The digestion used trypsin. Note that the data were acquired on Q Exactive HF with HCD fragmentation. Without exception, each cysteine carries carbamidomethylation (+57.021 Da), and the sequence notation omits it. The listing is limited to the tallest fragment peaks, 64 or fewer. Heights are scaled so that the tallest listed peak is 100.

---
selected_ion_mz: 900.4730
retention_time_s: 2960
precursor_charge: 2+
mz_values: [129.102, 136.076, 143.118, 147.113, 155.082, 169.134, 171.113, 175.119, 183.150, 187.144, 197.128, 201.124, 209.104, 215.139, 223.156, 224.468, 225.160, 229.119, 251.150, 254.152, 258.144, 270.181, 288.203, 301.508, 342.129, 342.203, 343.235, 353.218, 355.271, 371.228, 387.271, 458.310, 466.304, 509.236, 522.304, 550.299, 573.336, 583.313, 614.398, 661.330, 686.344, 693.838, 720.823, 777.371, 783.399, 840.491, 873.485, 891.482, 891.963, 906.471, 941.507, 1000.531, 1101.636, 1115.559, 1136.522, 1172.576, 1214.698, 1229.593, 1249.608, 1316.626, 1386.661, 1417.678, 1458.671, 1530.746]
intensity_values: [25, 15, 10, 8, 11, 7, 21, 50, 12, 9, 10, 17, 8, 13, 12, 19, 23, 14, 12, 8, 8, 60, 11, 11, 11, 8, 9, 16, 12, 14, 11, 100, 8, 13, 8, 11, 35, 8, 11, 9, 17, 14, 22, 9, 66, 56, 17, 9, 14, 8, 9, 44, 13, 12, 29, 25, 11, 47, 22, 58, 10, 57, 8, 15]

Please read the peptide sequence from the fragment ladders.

Precursor record: m/z 900.4730 | charge 2+ | neutral mass 1798.931 Da.

y ladder, starting at 19.018 for water plus a proton, read from the C-terminus:
y1 175.119: +156.101 = R
y2 288.203: +113.084 = L/I
y3 387.271: +99.068 = V
y4 458.310: +71.039 = A
y5 573.336: +115.026 = tentatively D
y? 840.491: +267.155 = residues not identified by this step
y? 1000.531: +160.040 = C(+57.02)
y? 1115.559: +115.028 = D
y? 1172.576: +57.017 = G
y? 1229.593: +57.017 = G
y? 1316.626: +87.033 = S
y? 1417.678: +101.052 = T
y? 1530.746: +113.068 = L/I
Gap from the last y ion to MH+: 269.19 = a gap (could be L/I + R, in either order)

From the N-terminus, the b series, with one proton (1.007) as its origin:
b2 171.113: +170.106 = a gap (could be A + V, or G + L/I, in either order)
b3 270.181: +99.068 = V

Together the steps give {170.106}VLTSGGDC{267.155}{115.026}AVLR, with each open stretch written as its mass. Each L may be isoleucine.

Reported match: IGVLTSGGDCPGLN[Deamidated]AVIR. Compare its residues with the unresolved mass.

170.106 Da is IG, whose residues add up to 170.106.
267.155 Da is PGL, whose residues add up to 267.158.
115.026 Da is N[Deamidated], whose residues add up to 115.027.
The peptide's calculated mass is 1798.925 Da.

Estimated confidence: 99%
Ions assigned: 175.119 (y1) | 288.203 (y2) | 387.271 (y3) | 458.310 (y4) | 573.336 (y5) | 840.491 (y8) | 1000.531 (y9) | 1115.559 (y10) | 1172.576 (y11) | 1229.593 (y12) | 1316.626 (y13) | 1417.678 (y14) | 1530.746 (y15) | 171.113 (b2) | 270.181 (b3) | 466.304 (b5-H2O) | 143.118 (a2) | 891.963 (precursor-NH3²⁺) | 155.082 (internal PG) | 187.144 (internal LT-CO) | 197.128 (internal LT-H2O) | 201.124 (internal LN[Deamidated]-CO) | 215.139 (internal LT) | 229.119 (internal LN[Deamidated]) | 371.228 (internal GVLT)